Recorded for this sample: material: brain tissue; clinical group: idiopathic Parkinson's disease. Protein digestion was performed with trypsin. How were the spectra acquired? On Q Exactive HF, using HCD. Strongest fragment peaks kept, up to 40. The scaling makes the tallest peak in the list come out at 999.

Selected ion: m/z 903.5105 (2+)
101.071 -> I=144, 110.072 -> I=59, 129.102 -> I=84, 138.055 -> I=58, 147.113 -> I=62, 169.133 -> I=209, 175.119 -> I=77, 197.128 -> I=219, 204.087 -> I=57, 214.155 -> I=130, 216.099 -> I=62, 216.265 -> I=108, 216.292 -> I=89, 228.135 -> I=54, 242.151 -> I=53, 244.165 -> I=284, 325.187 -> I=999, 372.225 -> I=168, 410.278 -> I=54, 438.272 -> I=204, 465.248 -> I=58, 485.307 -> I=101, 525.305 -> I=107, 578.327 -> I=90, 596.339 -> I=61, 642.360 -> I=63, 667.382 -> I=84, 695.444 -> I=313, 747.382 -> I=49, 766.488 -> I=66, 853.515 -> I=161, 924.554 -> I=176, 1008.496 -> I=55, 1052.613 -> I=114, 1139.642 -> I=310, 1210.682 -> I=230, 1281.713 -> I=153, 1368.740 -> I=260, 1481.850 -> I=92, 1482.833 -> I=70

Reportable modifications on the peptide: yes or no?
None.

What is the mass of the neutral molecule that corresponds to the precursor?
Applying (m/z − 1.00728) × 2 yields 1805.006 Da.

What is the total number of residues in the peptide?
It contains 19 residues.

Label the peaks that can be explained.
101.07 is imm Q | 129.10 is y1-H2O | 147.11 is y1 | 169.13 is a2 | 197.13 is b2 | 214.16 is QI-CO internal | 216.10 is SQ internal | 228.14 is VQ internal | 242.15 is QI internal | 244.17 is y2 | 325.19 is b3 | 372.23 is y4 | 410.28 is a4 | 438.27 is b4 | 485.31 is y5 | 525.31 is b5 | 578.33 is b6-H2O | 596.34 is b6 | 667.38 is b7 | 695.44 is y7 | 766.49 is y8 | 853.52 is y9 | 924.55 is y10 | 1052.61 is y11 | 1139.64 is y12 | 1210.68 is y13 | 1281.71 is y14 | 1368.74 is y15 | 1481.85 is y16

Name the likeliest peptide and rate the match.
PVQISAASQASAPILGAPK
Posterior probability: 99%